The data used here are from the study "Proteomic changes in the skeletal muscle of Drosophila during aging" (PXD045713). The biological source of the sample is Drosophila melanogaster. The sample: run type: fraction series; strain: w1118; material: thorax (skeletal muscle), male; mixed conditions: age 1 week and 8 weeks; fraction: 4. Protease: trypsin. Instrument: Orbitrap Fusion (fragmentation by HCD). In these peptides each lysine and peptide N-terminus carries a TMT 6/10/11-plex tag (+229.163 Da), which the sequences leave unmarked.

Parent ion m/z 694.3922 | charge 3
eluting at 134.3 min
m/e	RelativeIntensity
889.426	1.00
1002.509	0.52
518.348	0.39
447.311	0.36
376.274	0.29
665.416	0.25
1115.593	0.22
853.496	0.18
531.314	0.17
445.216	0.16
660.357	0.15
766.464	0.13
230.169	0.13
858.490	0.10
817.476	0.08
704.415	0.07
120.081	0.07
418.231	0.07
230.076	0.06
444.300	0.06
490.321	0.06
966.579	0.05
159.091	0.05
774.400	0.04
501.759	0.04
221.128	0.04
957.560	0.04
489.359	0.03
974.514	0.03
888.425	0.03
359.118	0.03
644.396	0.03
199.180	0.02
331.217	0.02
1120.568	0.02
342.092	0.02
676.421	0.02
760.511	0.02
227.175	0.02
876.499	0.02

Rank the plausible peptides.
{"GMLENDLLLSTFAAK": "99%"}

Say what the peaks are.
120.081: F immonium; 199.180: int. LL-CO; 227.175: int. LL; 230.076: int. ND; 230.169: tag ion; 359.118: int. END; 376.274: y1+; 418.231: b2+; 447.311: y2+; 518.348: y3+; 531.314: b3+; 660.357: b4+; 665.416: y4+; 766.464: y5+; 774.400: b5+; 853.496: y6+; 889.426: b6+; 966.579: y7+; 974.514: a7+; 1002.509: b7+; 1115.593: b8+